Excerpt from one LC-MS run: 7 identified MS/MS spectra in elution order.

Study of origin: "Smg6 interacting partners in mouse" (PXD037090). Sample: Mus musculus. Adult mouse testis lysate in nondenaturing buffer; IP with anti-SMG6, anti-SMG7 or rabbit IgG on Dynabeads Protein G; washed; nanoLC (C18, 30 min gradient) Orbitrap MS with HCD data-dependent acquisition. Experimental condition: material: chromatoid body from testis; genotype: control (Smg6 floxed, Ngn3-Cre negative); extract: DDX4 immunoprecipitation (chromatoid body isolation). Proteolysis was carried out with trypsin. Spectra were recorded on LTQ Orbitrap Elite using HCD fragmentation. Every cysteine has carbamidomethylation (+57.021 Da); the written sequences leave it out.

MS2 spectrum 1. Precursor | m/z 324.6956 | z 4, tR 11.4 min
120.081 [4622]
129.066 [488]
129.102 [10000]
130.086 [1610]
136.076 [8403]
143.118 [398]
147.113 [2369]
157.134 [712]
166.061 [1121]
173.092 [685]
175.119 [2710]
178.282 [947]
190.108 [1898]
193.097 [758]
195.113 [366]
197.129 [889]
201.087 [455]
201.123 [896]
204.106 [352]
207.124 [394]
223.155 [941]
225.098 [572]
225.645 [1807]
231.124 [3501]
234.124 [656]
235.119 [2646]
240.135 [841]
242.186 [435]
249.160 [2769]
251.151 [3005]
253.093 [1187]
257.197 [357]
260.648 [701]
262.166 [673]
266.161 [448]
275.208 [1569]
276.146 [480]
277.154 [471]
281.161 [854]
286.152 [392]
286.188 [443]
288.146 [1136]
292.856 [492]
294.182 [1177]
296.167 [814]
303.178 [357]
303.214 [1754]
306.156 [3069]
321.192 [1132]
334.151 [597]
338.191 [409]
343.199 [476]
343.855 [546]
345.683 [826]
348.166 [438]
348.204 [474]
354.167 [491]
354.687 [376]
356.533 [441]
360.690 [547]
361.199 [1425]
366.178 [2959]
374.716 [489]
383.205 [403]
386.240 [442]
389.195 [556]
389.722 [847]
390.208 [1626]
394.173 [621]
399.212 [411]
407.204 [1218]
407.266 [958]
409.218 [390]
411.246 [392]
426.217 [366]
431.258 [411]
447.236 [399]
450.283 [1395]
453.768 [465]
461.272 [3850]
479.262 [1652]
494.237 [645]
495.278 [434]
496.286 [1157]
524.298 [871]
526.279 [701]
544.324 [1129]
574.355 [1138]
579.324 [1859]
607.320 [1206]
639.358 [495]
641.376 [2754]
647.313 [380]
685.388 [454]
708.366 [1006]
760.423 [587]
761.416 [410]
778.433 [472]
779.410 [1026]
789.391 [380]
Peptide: IYIKHPHLFK
Conf.: 0.99
Protein match: Deoxynucleotidyltransferase terminal-interacting protein 1 (Dnttip1, Q99LB0)
Neutral mass: 1294.753 Da
Fragment ions: 120.081 = Imm-F, 129.102 = y1-H2O+, 130.086 = y1-NH3+, 136.076 = Imm-Y, 147.113 = y1+, 249.160 = a2+, 277.154 = b2+, 294.182 = y2+, 321.192 = y5++, 348.204 = internal PHL, 389.722 = y6++, 407.266 = y3+, 453.768 = y7++, 544.324 = y4+, 641.376 = y5+, 761.416 = y6-NH3+, 778.433 = y6+

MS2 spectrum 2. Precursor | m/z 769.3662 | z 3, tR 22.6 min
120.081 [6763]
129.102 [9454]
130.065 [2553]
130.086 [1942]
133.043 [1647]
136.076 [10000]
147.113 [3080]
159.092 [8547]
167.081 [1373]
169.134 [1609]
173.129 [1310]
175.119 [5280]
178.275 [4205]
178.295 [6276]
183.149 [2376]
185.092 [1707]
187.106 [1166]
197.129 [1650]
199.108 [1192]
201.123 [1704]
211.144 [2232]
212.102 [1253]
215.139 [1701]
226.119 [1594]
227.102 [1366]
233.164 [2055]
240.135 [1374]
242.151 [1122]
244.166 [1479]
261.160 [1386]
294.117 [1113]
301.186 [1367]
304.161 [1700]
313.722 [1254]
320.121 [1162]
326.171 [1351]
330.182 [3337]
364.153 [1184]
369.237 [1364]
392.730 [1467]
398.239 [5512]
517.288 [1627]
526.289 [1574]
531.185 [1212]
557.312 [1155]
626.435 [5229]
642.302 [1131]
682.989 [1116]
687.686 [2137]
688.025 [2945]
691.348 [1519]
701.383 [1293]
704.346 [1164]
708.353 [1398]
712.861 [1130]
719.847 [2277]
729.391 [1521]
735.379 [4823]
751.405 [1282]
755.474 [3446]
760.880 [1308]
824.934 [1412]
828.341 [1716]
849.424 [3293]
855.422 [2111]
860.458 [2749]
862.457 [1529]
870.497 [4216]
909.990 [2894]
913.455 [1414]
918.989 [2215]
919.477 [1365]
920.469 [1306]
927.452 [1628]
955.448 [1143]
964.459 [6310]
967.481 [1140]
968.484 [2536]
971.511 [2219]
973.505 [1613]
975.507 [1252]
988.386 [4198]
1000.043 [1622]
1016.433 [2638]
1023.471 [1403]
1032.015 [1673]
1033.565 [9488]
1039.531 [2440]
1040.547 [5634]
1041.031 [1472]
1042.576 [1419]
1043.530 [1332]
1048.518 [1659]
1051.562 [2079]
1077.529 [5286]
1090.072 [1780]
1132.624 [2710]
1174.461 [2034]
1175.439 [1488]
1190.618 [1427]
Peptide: LFHEDGECWVYDEPLLKR
Conf.: 0.99
Protein match: Oxysterol-binding protein-related protein 9 (Osbpl9, A2A8Z1)
Neutral mass: 2305.077 Da
Fragment ions: 120.081 = Imm-F, 133.043 = Imm-C(cam), 136.076 = Imm-Y, 159.092 = Imm-W, 175.119 = y1+, 233.164 = a2+, 261.160 = b2+, 313.722 = y5++, 369.237 = y6-H2O++, 517.288 = y8++, 626.435 = y5+, 755.474 = y6+, 828.341 = b7+, 870.497 = y7+, 988.386 = b8+, 1023.471 = y16++, 1033.565 = y8+, 1132.624 = y9+, 1174.461 = b9+

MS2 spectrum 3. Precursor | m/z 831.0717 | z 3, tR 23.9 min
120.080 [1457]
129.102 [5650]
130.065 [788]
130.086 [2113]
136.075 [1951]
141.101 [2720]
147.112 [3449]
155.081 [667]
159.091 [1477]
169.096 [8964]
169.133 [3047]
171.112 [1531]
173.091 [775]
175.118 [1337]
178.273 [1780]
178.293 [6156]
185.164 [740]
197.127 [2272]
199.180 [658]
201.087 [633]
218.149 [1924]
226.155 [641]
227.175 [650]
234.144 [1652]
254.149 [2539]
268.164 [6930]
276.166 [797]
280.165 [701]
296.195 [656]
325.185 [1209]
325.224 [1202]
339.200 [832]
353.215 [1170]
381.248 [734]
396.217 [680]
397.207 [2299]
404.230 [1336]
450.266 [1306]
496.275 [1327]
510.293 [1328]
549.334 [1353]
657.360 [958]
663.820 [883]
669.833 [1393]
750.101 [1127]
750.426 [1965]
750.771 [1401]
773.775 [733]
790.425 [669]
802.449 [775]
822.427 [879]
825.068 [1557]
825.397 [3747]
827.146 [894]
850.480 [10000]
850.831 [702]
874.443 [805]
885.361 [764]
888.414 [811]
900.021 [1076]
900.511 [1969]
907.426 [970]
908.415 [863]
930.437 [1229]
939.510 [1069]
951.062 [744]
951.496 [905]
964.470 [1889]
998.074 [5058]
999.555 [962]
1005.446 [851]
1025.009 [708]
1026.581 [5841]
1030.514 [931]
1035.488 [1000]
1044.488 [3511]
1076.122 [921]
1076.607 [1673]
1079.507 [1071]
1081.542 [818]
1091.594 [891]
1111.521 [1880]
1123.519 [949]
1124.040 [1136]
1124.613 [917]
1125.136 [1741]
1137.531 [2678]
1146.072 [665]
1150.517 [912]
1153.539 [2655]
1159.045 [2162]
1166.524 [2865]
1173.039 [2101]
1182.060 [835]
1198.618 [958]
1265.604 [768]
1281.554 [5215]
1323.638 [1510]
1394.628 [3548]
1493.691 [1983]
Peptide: EAENPREVLDQVCYRVEWAK
Conf.: 0.90
Protein match: Splicing factor 3A subunit 1 (Sf3a1, Q8K4Z5)
Neutral mass: 2490.193 Da
Fragment ions: 129.102 = y1-H2O+, 130.086 = y1-NH3+, 136.075 = Imm-Y, 147.112 = y1+, 159.091 = Imm-W, 173.091 = a2+, 201.087 = b2+, 218.149 = y2+, 404.230 = y3+, 669.833 = y10++, 825.068 = precursor-H2O+++, 825.397 = precursor-NH3+++, 907.426 = b8-H2O+, 908.415 = b8-NH3+, 930.437 = b15++, 951.496 = y7+, 1035.488 = b17-H2O++, 1044.488 = b17++, 1081.542 = y17++, 1111.521 = y8+, 1137.531 = b18++, 1146.072 = y18++, 1153.539 = b10+, 1173.039 = b19++

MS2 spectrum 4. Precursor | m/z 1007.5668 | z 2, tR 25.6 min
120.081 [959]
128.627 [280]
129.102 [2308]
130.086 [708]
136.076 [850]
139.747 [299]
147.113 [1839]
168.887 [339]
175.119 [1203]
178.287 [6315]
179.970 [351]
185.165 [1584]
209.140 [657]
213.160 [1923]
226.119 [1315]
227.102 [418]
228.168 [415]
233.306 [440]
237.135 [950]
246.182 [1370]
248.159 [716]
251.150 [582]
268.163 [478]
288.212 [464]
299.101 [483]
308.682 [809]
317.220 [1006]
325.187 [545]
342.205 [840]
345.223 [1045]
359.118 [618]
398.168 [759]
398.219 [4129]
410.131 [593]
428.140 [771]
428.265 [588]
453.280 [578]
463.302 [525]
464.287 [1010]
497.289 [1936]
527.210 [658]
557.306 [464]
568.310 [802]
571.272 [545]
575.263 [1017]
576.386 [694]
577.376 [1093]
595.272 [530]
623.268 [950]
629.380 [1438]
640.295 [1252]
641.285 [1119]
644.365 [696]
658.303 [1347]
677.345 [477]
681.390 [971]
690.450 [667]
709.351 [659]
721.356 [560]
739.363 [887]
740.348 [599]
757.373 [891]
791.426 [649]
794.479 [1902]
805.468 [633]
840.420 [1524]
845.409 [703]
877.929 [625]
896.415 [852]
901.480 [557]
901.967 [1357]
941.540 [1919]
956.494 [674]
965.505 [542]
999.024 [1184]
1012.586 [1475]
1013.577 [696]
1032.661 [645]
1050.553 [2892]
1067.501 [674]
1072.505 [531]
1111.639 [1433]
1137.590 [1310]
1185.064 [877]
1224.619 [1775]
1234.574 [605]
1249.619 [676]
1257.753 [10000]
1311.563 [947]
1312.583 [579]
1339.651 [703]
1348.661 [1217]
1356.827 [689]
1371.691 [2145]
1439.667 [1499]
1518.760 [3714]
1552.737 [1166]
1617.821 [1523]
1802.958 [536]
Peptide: VLEDNSVPQVKDIIFAVK
Conf.: 0.99
Protein match: Pyruvate dehydrogenase E1 component subunit beta, mitochondrial (Pdhb, Q9D051)
Neutral mass: 2013.119 Da
Fragment ions: 120.081 = Imm-F, 129.102 = y1-H2O+, 130.086 = y1-NH3+, 147.113 = y1+, 185.165 = a2+, 213.160 = b2+, 246.182 = y2+, 317.220 = y3+, 325.187 = internal VPQ, 342.205 = b3+, 359.118 = internal EDN, 453.280 = internal PQVK, 464.287 = y4+, 568.310 = internal PQVKD, 571.272 = b5+, 577.376 = y5+, 629.380 = y11++, 640.295 = b6-H2O+, 641.285 = b6-NH3+, 658.303 = b6+, 681.390 = internal PQVKDI, 690.450 = y6+, 739.363 = b7-H2O+, 740.348 = b7-NH3+, 757.373 = b7+, 805.468 = y7+, 901.480 = y16++, 1032.661 = y9+, 1257.753 = y11+, 1356.827 = y12+

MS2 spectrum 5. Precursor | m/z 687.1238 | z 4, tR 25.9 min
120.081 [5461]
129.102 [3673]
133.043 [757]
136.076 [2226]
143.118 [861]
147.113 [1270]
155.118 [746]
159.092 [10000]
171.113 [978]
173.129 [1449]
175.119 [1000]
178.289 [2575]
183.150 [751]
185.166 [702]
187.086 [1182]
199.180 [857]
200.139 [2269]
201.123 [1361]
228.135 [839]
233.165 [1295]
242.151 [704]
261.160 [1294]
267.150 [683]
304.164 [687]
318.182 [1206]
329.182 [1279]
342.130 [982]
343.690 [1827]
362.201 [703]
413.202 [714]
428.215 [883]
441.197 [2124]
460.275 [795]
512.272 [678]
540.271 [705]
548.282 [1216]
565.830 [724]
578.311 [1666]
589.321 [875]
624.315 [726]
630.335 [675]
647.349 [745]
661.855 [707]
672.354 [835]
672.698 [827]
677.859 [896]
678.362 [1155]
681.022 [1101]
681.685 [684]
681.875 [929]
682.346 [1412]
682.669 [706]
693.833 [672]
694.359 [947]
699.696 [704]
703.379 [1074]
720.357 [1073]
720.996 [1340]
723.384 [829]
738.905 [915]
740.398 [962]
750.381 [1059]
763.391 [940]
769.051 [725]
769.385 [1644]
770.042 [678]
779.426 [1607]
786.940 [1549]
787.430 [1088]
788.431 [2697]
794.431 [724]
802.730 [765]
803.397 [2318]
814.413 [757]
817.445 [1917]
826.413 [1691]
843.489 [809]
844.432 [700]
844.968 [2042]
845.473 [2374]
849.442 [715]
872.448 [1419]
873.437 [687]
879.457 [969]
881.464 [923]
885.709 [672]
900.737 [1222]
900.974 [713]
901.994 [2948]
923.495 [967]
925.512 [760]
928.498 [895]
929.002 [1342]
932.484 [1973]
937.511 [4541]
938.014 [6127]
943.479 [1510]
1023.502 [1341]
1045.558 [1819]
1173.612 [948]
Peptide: GLFISIHDKGHIASVLNAWPEDVVK
Conf.: 0.99
Protein match: NADP-dependent malic enzyme (Me1, P06801)
Neutral mass: 2744.466 Da
Fragment ions: 120.081 = Imm-F, 129.102 = y1-H2O+, 143.118 = a2+, 147.113 = y1+, 159.092 = Imm-W, 171.113 = b2+, 173.129 = y3++, 318.182 = b3+, 342.130 = internal PED, 343.690 = y6++, 428.215 = y7-NH3++, 441.197 = internal PEDV, 460.275 = y4+, 589.321 = y5+, 738.905 = b14++, 779.426 = b15-H2O++, 788.431 = b15++, 844.968 = b16++, 845.473 = b16++ isotope, 872.448 = y7+, 901.994 = b17++, 923.495 = y17-NH3++, 928.498 = b18-H2O++, 929.002 = b18-NH3++, 937.511 = b18++, 938.014 = b18++ isotope, 943.479 = y8+

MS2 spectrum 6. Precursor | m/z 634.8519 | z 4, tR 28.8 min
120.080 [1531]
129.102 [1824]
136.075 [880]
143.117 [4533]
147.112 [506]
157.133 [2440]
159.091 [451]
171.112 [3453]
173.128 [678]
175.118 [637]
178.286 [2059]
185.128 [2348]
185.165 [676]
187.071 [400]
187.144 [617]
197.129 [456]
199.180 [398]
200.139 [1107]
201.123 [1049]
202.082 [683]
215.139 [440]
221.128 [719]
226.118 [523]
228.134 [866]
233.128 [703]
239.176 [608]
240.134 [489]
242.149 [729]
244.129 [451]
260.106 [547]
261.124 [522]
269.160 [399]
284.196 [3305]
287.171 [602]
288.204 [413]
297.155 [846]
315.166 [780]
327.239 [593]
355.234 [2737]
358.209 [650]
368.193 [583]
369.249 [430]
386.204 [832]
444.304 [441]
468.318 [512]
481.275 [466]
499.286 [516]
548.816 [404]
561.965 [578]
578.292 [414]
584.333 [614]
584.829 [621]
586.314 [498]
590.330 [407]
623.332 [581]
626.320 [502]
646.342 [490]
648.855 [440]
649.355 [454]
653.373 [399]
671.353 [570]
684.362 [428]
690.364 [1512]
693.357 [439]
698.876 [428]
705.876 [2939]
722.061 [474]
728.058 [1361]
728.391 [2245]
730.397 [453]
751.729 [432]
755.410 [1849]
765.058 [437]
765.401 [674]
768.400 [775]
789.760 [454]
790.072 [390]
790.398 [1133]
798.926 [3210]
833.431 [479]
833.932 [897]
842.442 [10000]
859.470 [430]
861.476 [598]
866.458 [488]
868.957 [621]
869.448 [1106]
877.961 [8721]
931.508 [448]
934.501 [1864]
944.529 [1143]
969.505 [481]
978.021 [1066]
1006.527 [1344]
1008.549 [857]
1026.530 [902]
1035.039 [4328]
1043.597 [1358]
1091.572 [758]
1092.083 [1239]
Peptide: AVLALGGSLASSVNEASHLVTDRIR
Conf.: 0.99
Protein match: Mediator of DNA damage checkpoint protein 1 (Mdc1, Q5PSV9)
Neutral mass: 2535.378 Da
Fragment ions: 143.117 = a2+, 157.133 = internal LA-CO, 171.112 = b2+, 173.128 = internal SL-CO, 175.118 = y1+, 185.128 = internal LA, 201.123 = internal SL, 202.082 = internal GGS, 228.134 = internal LGG, 242.149 = internal ALG, 284.196 = b3+, 288.204 = y2+, 315.166 = internal LGGS, 327.239 = a4+, 355.234 = b4+, 444.304 = y3+, 468.318 = b5+, 548.816 = y9++, 561.965 = y15+++, 584.333 = y10++, 623.332 = y17+++, 648.855 = y11++, 649.355 = y11++ isotope, 671.353 = y19+++, 690.364 = y20+++, 705.876 = y12++, 728.058 = y21+++, 728.391 = y21+++ isotope, 751.729 = y22+++, 755.410 = y13++, 798.926 = y14++, 833.431 = y15-H2O++, 833.932 = y15-NH3++, 842.442 = y15++, 868.957 = y16-H2O++, 869.448 = y16-NH3++, 877.961 = y16++, 934.501 = y17++, 969.505 = y18-NH3++, 978.021 = y18++, 1006.527 = y19++, 1026.530 = y20-NH3++, 1035.039 = y20++, 1091.572 = y21++

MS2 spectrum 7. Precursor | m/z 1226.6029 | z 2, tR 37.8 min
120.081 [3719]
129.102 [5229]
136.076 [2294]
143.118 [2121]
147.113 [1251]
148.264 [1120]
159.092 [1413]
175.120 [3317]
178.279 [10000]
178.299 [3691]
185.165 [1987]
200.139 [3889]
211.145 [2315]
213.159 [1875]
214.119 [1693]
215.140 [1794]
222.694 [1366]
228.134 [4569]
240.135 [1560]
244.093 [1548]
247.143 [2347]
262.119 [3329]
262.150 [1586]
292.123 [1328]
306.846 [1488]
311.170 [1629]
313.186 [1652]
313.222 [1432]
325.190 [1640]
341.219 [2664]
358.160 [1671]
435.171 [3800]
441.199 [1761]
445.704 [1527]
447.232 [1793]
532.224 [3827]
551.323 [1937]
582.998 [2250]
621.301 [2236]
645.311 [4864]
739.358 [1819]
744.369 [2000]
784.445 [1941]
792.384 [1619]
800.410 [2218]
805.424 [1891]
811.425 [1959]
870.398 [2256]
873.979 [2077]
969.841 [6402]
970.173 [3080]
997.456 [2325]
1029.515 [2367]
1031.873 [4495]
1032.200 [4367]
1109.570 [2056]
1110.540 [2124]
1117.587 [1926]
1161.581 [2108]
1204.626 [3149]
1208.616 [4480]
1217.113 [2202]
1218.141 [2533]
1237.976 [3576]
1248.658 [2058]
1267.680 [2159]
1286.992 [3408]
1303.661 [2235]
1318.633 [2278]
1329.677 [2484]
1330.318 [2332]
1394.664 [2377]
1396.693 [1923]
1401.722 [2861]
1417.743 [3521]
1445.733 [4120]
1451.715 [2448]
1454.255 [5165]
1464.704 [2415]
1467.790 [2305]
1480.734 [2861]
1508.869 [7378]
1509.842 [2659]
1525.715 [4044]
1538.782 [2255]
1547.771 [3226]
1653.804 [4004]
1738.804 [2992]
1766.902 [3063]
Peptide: [Acetyl]-MFNPLVLDSPSVIFDNGSGLCK
Conf.: 0.90
Protein match: Actin-related protein T2 (Actrt2, Q9D9L5)
Neutral mass: 2451.191 Da
Fragment ions: 120.081 = Imm-F, 129.102 = y1-H2O+, 147.113 = y1+, 435.171 = b3+, 532.224 = b4+, 621.301 = y6+, 645.311 = b5+, 744.369 = b6+, 997.456 = y9+, 1110.540 = y10+, 1480.734 = y14+